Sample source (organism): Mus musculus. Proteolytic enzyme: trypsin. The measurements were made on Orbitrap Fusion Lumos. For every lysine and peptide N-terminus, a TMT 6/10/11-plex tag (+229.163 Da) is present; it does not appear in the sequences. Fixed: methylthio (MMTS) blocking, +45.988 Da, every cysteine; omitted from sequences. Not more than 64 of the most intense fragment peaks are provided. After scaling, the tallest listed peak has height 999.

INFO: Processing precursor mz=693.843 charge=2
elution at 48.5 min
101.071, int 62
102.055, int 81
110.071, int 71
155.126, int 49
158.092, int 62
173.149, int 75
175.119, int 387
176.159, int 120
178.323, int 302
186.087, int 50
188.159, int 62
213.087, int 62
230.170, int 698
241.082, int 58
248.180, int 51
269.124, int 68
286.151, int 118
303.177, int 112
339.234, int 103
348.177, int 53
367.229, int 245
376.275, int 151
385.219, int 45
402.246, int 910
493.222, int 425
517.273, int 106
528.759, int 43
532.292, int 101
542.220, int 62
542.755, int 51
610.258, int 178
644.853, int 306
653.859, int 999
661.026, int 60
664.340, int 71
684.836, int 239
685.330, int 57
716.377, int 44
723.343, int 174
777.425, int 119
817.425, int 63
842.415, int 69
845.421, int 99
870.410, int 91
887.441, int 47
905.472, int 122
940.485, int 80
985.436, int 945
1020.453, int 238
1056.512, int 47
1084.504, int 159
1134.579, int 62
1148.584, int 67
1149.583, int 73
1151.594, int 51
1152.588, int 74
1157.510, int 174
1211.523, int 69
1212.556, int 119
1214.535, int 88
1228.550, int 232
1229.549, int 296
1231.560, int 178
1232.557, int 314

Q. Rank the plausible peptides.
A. HY(ph)LFDVQR [0.99]

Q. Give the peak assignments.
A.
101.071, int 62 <Imm-Q>
102.055, int 81 <?>
110.071, int 71 <Imm-H>
155.126, int 49 <?>
158.092, int 62 <y1-NH3>
173.149, int 75 <?>
175.119, int 387 <y1>
176.159, int 120 <?>
178.323, int 302 <?>
186.087, int 50 <?>
188.159, int 62 <?>
213.087, int 62 <?>
230.170, int 698 <intact tag>
241.082, int 58 <?>
248.180, int 51 <?>
269.124, int 68 <?>
286.151, int 118 <y2-NH3>
303.177, int 112 <y2>
339.234, int 103 <a1>
348.177, int 53 <?>
367.229, int 245 <b1>
376.275, int 151 <?>
385.219, int 45 <y3-NH3>
402.246, int 910 <y3>
493.222, int 425 <b5^2>
517.273, int 106 <y4>
528.759, int 43 <?>
532.292, int 101 <?>
542.220, int 62 <?>
542.755, int 51 <b6^2>
610.258, int 178 <b2>
644.853, int 306 <prec-H3PO4^2>
653.859, int 999 <?>
661.026, int 60 <?>
664.340, int 71 <y5>
684.836, int 239 <prec-H2O^2>
685.330, int 57 <prec-NH3^2>
716.377, int 44 <?>
723.343, int 174 <b3>
777.425, int 119 <y6>
817.425, int 63 <?>
842.415, int 69 <a4>
845.421, int 99 <?>
870.410, int 91 <b4>
887.441, int 47 <?>
905.472, int 122 <?>
940.485, int 80 <?>
985.436, int 945 <b5>
1020.453, int 238 <y7>
1056.512, int 47 <a6>
1084.504, int 159 <b6>
1134.579, int 62 <?>
1148.584, int 67 <?>
1149.583, int 73 <?>
1151.594, int 51 <?>
1152.588, int 74 <?>
1157.510, int 174 <?>
1211.523, int 69 <?>
1212.556, int 119 <b7>
1214.535, int 88 <?>
1228.550, int 232 <?>
1229.549, int 296 <?>
1231.560, int 178 <?>
1232.557, int 314 <?>

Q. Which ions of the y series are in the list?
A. y1, y2, y3, y4, y5, y6 and y7.

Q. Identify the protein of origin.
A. ATP synthase peripheral stalk subunit b, mitochondrial (Atp5pb, Q9CQQ7), residues 164 to 171.

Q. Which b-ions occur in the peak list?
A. b1, b2, b3, b4, b5, b6 and b7.

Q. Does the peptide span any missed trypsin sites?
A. Missed sites: 0.